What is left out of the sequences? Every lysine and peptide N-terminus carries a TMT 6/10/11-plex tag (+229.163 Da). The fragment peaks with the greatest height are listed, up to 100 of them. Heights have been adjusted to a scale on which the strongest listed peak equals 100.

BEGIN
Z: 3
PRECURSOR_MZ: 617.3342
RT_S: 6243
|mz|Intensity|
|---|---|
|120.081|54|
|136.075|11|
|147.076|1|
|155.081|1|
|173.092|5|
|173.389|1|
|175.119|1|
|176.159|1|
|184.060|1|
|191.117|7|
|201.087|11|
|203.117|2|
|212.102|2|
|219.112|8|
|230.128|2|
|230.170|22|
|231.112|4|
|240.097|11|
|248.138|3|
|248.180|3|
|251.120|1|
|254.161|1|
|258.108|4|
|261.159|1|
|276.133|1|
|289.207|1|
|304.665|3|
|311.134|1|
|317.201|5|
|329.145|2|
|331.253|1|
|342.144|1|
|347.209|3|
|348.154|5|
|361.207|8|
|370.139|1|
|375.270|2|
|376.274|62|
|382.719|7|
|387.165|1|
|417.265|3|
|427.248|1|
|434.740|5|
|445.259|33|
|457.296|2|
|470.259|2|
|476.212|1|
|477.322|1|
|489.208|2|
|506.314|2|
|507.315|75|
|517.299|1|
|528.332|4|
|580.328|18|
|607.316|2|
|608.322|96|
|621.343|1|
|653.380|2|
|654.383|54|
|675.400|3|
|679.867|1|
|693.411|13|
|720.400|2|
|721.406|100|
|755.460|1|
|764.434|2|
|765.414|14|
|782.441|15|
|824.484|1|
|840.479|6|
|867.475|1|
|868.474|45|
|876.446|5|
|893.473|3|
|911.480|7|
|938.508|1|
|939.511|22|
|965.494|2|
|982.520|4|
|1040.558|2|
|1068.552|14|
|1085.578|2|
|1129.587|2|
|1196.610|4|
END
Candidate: SQYIFAEQFMK
Chance of being right: 99%
Mods: only the fixed ones; Elemental formula: C81[13C]8H134N16[15N]2O22S; Calculated monoisotopic mass: 1848.9850 Da; Precursor mass error: -2.3 ppm; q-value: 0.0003; Protein match: UDP-glycosyltransferase (Ugt35A1, Q9XYN4); Residues: 44-54; Organism: Drosophila melanogaster; Order not shown by the fragments: none
Matched peaks: 376.274 is y1 | 507.315 is y2 | 254.161 is y2++ | 654.383 is y3 | 782.441 is y4 | 911.480 is y5 | 982.520 is y6 | 1129.587 is y7 | 317.201 is b1 | 445.259 is b2 | 608.322 is b3 | 721.406 is b4 | 868.474 is b5 | 939.511 is b6 | 1068.552 is b7 | 1196.610 is b8 | 764.434 is y4-H2O | 765.414 is y4-NH3 | 893.473 is y5-H2O | 965.494 is y6-NH3 | 427.248 is b2-H2O | 289.207 is a1 | 417.265 is a2 | 580.328 is a3 | 693.411 is a4 | 840.479 is a5 | 1040.558 is a7 | 173.092 is internal-AE-CO | 191.117 is internal-FA-CO | 201.087 is internal-AE | 219.112 is internal-FA | 240.097 is internal-EQ-H2O | 248.138 is internal-QF-CO | 258.108 is internal-EQ | 261.159 is internal-IF | 276.133 is internal-QF | 311.134 is internal-AEQ-H2O | 329.145 is internal-AEQ | 348.154 is internal-FAE | 476.212 is internal-FAEQ | 120.081 is imm F | 136.075 is imm Y | 230.170 is whole tag

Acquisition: Species of origin: Drosophila melanogaster. Digest: trypsin. Measured on Orbitrap Fusion (HCD).